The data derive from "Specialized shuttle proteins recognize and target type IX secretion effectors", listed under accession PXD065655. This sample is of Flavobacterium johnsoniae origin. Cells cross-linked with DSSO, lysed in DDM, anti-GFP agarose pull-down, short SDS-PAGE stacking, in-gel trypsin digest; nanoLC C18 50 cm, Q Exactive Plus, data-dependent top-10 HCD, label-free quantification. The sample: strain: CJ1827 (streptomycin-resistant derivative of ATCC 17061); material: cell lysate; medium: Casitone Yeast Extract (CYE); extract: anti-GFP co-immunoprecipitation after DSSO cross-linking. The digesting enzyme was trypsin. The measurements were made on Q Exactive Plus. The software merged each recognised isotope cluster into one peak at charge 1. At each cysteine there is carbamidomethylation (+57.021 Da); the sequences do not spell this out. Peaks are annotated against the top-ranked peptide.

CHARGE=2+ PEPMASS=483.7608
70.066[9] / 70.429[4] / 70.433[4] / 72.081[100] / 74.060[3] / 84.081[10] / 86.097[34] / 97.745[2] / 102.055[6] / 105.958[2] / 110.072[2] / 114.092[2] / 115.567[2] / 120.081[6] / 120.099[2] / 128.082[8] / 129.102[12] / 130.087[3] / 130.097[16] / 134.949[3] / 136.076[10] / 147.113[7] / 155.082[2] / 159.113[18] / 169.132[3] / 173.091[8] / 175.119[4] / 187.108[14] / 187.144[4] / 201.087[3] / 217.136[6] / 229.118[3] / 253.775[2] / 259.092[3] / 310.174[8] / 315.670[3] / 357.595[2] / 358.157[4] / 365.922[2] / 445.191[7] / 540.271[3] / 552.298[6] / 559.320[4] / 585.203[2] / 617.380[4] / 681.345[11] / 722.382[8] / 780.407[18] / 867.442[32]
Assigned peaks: imm V = 72.081, imm K-NH3 = 84.081, imm L/I = 86.097, imm E = 102.055, y1-H2O = 129.102, y1-NH3 = 130.087, imm Y = 136.076, y1 = 147.113, a2 = 159.113, b2 = 187.108, internal VE = 229.118, internal EE = 259.092, y2 = 310.174, internal VEE = 358.157, internal SVEE = 445.191, y4 = 552.298, y5 = 681.345, y6 = 780.407, y7 = 867.442
ID: VSVEEIYK (prob. 99%)
PTMs: none
Chemical formula: C44H71N9O15
Theoretical neutral mass: 965.5070 Da
Precursor error: +0.1 ppm
Matched intensity: 71%
Protein: LysM domain-containing protein (SAMN05444388_105125, A0A1M5NU33)